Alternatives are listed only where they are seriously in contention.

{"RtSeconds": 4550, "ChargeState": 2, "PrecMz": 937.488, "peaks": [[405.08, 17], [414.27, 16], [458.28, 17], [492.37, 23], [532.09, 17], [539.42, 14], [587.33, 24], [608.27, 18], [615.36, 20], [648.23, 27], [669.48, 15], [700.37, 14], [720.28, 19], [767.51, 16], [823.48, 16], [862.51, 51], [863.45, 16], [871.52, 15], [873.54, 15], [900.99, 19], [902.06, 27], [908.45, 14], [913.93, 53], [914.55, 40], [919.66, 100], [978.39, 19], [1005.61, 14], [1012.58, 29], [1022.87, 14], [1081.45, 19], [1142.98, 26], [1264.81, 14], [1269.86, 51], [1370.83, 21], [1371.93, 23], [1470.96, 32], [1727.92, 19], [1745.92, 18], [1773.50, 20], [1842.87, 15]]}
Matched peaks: [(458.28, "y4"), (913.93, "y8"), (1012.58, "y9"), (1269.86, "y11"), (1370.83, "y12"), (405.08, "b3"), (862.51, "b7"), (1727.92, "b15"), (767.51, "y7-NH3"), (587.33, "b5-H2O"), (863.45, "b7 13C")]
Candidates:
* [+57.0215]-FAEVTQEVEVARPVDK (prob. 0.20)
* FAE[+57.0215]VTQEVEVARPVDK (prob. 0.15)
* another sequence or form (prob. 0.65)

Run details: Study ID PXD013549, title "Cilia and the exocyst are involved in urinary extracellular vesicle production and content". The origin of the sample is Canis lupus familiaris. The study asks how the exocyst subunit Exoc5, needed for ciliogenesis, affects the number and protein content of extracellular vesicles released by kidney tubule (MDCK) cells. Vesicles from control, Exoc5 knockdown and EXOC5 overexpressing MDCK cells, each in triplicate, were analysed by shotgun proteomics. Recorded for this sample: strain: MDCK; material: extracellular vesicles from conditioned medium; medium: MEM with 5% exosome-depleted FBS; extract: ultracentrifugation pellet, tryptic digest. Proteolytic enzyme: trypsin. Tandem mass spectra were obtained on LTQ Orbitrap Elite. Fragment tolerance: 0.5 m/z.